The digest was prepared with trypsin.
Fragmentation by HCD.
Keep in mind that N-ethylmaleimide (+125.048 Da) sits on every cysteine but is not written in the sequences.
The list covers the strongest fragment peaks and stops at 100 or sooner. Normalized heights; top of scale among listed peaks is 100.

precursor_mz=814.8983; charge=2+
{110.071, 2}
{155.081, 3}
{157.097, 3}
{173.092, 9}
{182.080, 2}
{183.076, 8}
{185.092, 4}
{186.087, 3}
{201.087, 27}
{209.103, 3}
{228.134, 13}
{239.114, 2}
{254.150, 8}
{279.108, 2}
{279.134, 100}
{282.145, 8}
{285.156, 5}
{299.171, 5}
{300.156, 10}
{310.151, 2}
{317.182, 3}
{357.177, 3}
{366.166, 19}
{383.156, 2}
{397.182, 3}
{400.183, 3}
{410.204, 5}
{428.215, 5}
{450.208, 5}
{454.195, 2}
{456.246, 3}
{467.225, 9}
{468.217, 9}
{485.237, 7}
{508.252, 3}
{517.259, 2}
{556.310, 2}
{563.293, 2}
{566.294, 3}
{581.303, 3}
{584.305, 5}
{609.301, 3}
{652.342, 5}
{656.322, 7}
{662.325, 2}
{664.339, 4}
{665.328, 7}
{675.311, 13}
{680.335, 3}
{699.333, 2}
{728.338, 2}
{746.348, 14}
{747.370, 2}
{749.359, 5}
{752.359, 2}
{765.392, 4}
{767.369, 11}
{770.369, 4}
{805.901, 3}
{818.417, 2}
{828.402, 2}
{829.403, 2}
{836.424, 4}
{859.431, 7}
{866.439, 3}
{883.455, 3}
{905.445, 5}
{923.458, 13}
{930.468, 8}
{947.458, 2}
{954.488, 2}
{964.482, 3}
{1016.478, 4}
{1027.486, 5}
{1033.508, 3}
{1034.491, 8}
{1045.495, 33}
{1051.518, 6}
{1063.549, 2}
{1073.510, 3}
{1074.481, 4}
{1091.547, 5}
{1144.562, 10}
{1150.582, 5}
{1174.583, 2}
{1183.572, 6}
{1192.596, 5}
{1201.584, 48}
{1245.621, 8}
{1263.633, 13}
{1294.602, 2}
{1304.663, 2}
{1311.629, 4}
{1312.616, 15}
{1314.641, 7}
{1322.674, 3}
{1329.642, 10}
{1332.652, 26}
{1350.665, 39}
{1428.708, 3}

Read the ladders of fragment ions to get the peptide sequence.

The precursor at m/z 814.8983 with charge 2+ has a neutral mass of 1627.782 Da.

y series read C-terminus first; origin at water plus a proton (19.018):
y1 182.080: +163.062 = Y
y2 279.134: +97.054 = P
y3 366.166: +87.032 = S
y? 675.311: +309.145 = a gap, not read here
y? 746.348: +71.037 = A
y? 859.431: +113.083 = L/I
y? 930.468: +71.037 = A
y? 1045.495: +115.027 = D
y? 1144.562: +99.067 = V
y? 1201.584: +57.022 = G
y? 1329.642: +128.058 = Q
y? 1428.708: +99.066 = V
Taking the last y ion from MH+ leaves 200.08 = possibly A + E

The b ladder begins at 1.007 (a proton) and is read from the N-terminus:
b2 201.087: +200.080 = possibly A + E
b3 300.156: +99.069 = V
b4 428.215: +128.059 = Q
b5 485.237: +57.022 = G
b6 584.305: +99.068 = V
b7 699.333: +115.028 = D
b8 770.369: +71.036 = A
b9 883.455: +113.086 = L/I
b10 954.488: +71.033 = A
b11 1091.547: +137.059 = H
b12 1192.596: +101.049 = T
b13 1263.633: +71.037 = A
b14 1350.665: +87.032 = S
Subtract the last b ion from the whole peptide (MH+, less water): 260.11 = possibly L/I + M(+15.99), or P + Y

Together the steps give <200.080>VQGVDALAHTASPY, with each open stretch written as its mass. L is written for L/I.

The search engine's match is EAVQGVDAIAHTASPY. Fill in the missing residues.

200.080: EA, 200.080 by calculation
Total: 1627.784 Da calculated, 1627.782 Da from the precursor.

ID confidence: very high
Fragment assignments:
m/z 279.13: y2
m/z 1201.58: y12
m/z 1350.67: b14
m/z 1045.50: y10
m/z 201.09: b2
m/z 1332.65: b14-H2O
m/z 366.17: y3
m/z 1312.62: y13-NH3
m/z 746.35: y7
m/z 675.31: y6
m/z 1263.63: b13
m/z 228.13: VQ internal
m/z 1329.64: y13
m/z 1144.56: y11
m/z 300.16: b3
m/z 467.23: b5-H2O
m/z 173.09: a2
m/z 930.47: y9
m/z 1245.62: b13-H2O
m/z 282.15: b3-H2O
m/z 183.08: b2-H2O
m/z 656.32: y13-H2O++
m/z 859.43: y8
m/z 485.24: b5
m/z 665.33: y13++
m/z 1183.57: y12-H2O
m/z 299.17: AVQ internal
m/z 584.31: b6
m/z 285.16: VQG internal
m/z 428.22: b4
m/z 1027.49: y10-H2O
m/z 1192.60: b12
m/z 1091.55: b11
m/z 410.20: b4-H2O
m/z 1311.63: y13-H2O
m/z 185.09: SP internal
m/z 770.37: b8
m/z 397.18: HTAS internal
m/z 566.29: b6-H2O
m/z 883.46: b9
m/z 157.10: GV internal
m/z 357.18: TASP internal
m/z 400.18: QGVD internal
m/z 1428.71: y14
m/z 186.09: QG internal
m/z 1322.67: a14
m/z 209.10: AH internal
m/z 805.90: parent-H2O++
m/z 728.34: y7-H2O
m/z 556.31: a6
m/z 310.15: AHT internal
m/z 110.07: H immonium
m/z 1063.55: a11
m/z 752.36: b8-H2O
m/z 239.11: HT internal
m/z 1174.58: b12-H2O
m/z 182.08: y1
m/z 699.33: b7
m/z 954.49: b10